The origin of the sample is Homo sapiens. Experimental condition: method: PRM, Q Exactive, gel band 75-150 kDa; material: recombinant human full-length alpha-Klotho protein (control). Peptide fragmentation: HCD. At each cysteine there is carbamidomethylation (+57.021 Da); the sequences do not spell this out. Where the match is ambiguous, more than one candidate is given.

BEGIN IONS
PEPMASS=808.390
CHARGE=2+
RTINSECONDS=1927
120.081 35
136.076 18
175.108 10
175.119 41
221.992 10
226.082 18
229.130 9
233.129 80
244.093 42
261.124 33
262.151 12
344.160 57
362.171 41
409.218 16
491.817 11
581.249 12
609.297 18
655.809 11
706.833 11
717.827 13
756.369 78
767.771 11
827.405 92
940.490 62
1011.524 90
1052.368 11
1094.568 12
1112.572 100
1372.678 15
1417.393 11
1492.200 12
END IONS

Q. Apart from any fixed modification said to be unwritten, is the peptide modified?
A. The answer is no.

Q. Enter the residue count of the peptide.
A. A total of 14 residues.

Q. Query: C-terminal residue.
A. Arginine, i.e. R.

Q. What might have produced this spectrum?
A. ENPYTALAFAEYAR (0.99)

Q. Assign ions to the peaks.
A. {"Imm-F": 120.081, "Imm-Y": 136.076, "y1": 175.119, "b2-18": 226.082, "y2-17": 229.130, "internal-PY-28": 233.129, "b2": 244.093, "internal-PY": 261.124, "internal-PYT-18": 344.160, "internal-PYT": 362.171, "y3": 409.218, "y5": 609.297, "y6": 756.369, "y7": 827.405, "y8": 940.490, "y9": 1011.524, "y10-18": 1094.568, "y10": 1112.572, "y12": 1372.678}

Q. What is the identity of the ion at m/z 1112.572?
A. At m/z 1112.572: y10, corresponding to the last 10 residues (TALAFAEYAR), charge 1+.